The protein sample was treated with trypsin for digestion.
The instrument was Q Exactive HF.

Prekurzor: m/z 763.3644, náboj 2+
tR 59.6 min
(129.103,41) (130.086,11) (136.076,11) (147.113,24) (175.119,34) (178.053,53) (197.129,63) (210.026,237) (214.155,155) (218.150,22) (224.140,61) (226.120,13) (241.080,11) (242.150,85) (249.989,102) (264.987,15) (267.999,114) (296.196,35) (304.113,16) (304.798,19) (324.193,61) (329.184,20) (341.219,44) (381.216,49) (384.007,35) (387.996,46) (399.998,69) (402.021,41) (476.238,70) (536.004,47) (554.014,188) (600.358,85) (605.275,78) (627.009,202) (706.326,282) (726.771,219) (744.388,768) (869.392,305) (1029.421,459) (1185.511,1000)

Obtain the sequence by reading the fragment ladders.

The precursor at m/z 763.3644, charge 2+, has a neutral mass of 1524.714 Da.

Beginning at water plus a proton (19.018), read the y ions from the C-terminus:
y1 147.113: +128.095 = K
y2 218.150: +71.037 = A
y4 476.238: +258.088 = a gap consistent with E + E
y5 605.275: +129.037 = E
y6 706.326: +101.051 = T
y7 869.392: +163.066 = Y
y8 1029.421: +160.029 = C(+57.02)
y? 1185.511: +156.090 = tentatively R, or G + V, order unknown
Subtract the last y ion from the whole peptide (MH+): 340.21 = an open gap

b ladder from the N-terminus, baseline proton = 1.007:
b2 242.150: +241.143 = tentatively L/I + Q, order unknown
b3 341.219: +99.069 = V

Partial sequence: {241.143}V{156.090}C[+57.0215]YTE{258.088}AK.

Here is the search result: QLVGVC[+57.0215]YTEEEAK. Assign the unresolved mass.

241.143 = QL (calculated 241.143)
156.090 = GV (calculated 156.090)
258.088 = EE (calculated 258.085)
Whole peptide: calculated 1524.713 Da, measured 1524.714.

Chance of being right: 0.99
Peaks accounted for: {"y10": 1185.511, "y8": 1029.421, "y7": 869.392, "y6": 706.326, "a2": 214.155, "b2": 242.150, "y5": 605.275, "y4": 476.238, "b2-H2O": 224.140, "b3-NH3": 324.193, "b4-NH3": 381.216, "b3": 341.219, "y1-H2O": 129.103, "y1": 147.113, "y2": 218.150, "y3-H2O": 329.184, "imm. Y": 136.076, "y1-NH3": 130.086}